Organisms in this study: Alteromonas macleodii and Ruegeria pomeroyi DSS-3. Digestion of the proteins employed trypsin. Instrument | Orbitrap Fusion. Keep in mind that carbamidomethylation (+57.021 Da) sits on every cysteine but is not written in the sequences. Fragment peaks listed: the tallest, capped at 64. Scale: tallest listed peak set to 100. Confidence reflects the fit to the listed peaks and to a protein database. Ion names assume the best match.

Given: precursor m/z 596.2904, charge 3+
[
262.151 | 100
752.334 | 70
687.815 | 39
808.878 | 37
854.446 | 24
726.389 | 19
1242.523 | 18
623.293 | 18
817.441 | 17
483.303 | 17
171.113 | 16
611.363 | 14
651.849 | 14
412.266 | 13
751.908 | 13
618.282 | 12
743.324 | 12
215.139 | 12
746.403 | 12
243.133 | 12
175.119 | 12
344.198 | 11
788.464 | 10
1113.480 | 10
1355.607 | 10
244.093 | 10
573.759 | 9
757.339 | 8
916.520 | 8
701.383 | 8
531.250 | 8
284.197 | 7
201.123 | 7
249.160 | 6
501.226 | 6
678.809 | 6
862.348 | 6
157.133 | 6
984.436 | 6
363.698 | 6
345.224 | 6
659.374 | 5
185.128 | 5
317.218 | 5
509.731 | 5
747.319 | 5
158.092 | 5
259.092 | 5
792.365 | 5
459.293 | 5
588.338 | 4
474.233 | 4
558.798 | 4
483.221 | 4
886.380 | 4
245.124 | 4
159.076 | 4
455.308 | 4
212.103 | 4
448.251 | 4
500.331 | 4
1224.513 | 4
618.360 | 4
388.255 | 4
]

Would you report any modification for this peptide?
No modification to report.

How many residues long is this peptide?
The peptide is 16 residues long.

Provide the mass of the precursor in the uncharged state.
Neutral mass = 3 × (m/z − 1.00728) = 1785.849 Da.

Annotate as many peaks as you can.
175.119: y1 +R, 262.151: y2 +S, 474.233: y4 +PD, 531.250: y5 +G, 618.282: y6 +S, 747.319: y7 +E, 862.348: y8 +D, 509.731: y9^2 +R, 573.759: y10^2 +Q, 623.293: y11^2 +V, 687.815: y12^2 +E, 752.334: y13^2 +E, 808.878: y14^2 +I, 171.113: b2 +GL, 284.197: b3 +I, 158.092: y1-NH3, 245.124: y2-NH3, 678.809: y12-H2O^2, 743.324: y13-H2O^2, 215.139: IE-CO internal, 243.133: IE internal, 259.092: EE internal

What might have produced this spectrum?
GLIEEVQRDESGPDSR (very high, 99%)
Likely co-fragmented peptide: RLAAAQDQIASAEAAAVK, 3+, precursor 595.33. Ions: 317.218: y3, 388.255: y4, 412.266: b4, 459.293: y5, 483.303: b5, 588.338: y6, 611.363: b6, 659.374: y7, 726.389: b7, 746.403: y8, 817.441: y9, 854.446: b8